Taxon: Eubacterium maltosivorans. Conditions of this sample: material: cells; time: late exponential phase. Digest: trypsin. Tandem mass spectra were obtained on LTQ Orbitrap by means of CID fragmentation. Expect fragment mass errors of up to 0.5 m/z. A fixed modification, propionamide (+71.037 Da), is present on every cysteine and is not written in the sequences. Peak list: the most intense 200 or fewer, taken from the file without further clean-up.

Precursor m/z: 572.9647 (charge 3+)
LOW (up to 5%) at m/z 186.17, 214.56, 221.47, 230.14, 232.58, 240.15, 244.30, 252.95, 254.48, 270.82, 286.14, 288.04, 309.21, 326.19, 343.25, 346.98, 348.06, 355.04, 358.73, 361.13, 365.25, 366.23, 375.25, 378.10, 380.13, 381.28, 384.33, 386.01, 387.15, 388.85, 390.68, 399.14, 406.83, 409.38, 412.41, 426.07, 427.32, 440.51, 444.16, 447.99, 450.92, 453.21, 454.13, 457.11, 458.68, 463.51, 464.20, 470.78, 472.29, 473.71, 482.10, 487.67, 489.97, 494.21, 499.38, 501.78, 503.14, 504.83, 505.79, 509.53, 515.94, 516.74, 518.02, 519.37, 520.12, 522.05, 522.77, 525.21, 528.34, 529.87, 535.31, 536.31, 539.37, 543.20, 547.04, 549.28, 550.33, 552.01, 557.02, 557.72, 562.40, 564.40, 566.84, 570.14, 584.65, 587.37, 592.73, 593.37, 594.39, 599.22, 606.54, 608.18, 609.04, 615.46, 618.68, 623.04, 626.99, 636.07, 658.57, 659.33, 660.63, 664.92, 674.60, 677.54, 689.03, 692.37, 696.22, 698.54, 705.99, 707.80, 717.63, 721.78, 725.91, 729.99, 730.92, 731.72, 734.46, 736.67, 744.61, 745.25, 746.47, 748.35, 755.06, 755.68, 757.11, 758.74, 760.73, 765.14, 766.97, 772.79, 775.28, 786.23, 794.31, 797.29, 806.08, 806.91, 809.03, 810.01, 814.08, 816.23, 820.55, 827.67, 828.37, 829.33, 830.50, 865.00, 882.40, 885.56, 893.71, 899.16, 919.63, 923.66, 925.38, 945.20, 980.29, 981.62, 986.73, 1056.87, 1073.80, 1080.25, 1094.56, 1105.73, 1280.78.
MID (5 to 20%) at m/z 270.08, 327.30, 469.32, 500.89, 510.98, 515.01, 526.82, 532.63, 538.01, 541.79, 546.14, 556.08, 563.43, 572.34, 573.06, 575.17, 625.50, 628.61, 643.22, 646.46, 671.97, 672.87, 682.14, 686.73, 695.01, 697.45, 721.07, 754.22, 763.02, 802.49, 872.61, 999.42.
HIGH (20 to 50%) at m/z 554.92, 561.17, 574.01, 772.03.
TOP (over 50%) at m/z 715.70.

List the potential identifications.
SSLSSLRPGDSVNLER - very strong, 99%

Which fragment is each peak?
ion	m/z
b3-H2O	270.08
b4	375.25
y14^3	515.01
y11^2	628.61
y12^2	671.97
y13^2	715.70
b15-H2O^2 or y14-H2O^2	763.02
y14^2 or b15^2	772.03
b9	885.56

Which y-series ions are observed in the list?
y11, y12, y13 and y14.

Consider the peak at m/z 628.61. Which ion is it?
The peak at m/z 628.61 is y11^2: the last 11 residues (LRPGDSVNLER), charge 2+.

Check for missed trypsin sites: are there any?
No.